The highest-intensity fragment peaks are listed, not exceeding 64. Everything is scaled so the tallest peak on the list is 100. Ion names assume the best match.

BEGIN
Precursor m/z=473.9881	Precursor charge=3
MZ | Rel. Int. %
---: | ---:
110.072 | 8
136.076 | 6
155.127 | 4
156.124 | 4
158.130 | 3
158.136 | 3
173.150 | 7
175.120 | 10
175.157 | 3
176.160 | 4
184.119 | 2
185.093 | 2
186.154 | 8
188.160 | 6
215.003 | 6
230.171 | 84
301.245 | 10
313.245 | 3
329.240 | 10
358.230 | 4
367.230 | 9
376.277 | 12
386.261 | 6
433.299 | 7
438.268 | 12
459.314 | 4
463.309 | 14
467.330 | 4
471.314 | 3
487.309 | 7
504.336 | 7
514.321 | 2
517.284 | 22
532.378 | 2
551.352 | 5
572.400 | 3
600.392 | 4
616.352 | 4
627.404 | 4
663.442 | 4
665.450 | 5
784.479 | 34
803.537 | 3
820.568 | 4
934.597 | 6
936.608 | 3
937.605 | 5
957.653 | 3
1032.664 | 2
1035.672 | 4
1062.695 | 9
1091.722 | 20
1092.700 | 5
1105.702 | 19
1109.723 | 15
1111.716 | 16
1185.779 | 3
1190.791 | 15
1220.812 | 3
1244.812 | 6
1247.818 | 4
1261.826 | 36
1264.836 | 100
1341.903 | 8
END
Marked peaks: 376.277 = y(1) +K(+229.16); 463.309 = y(2) +S; 820.568 = y(3) +K(+229.16); 467.330 = y(4)(2+) +I; 1091.722 = y(6) +GT; 329.240 = b(1) +(+229.16)-V; 386.261 = b(2) +G; 487.309 = b(3) +T; 600.392 = b(4) +I; 957.653 = b(5) +K(+229.16); 803.537 = y(3)-17; 301.245 = a(1); 459.314 = a(3); 572.400 = a(4); 230.171 = tag ion
Interpretation: (+229.16)-VGTIK(+229.16)SK(+229.16) (confidence 99%)
Modifications: a TMT 6/10/11-plex tag on the N-terminus, a TMT 6/10/11-plex tag on K5 and a TMT 6/10/11-plex tag on K7 | Calculated monoisotopic mass: 1418.9429 Da | Error: -0.3 ppm | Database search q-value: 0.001 | Protein: Tumor protein D54 (TPD52L2, O43399) | Species: Homo sapiens | Precursor neutral mass: 1418.942 Da | Order not shown by the fragments: none

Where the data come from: The sample was obtained from Homo sapiens. Conditions of this sample: strain: iPSC line with NKX2-1 GFP and SFTPC tdTomato reporters; material: iPSC-derived alveolar epithelial type 2 cells; genotype: doxycycline-inducible KRAS G12D in AAVS1; extract: whole proteome; tmt mix: doxycycline vs vehicle. Digestion: trypsin. Instrument for these spectra: Q Exactive HF-X. These are deconvoluted peaks, so an ion of higher charge, the precursor included, can appear at its 1+ m/z.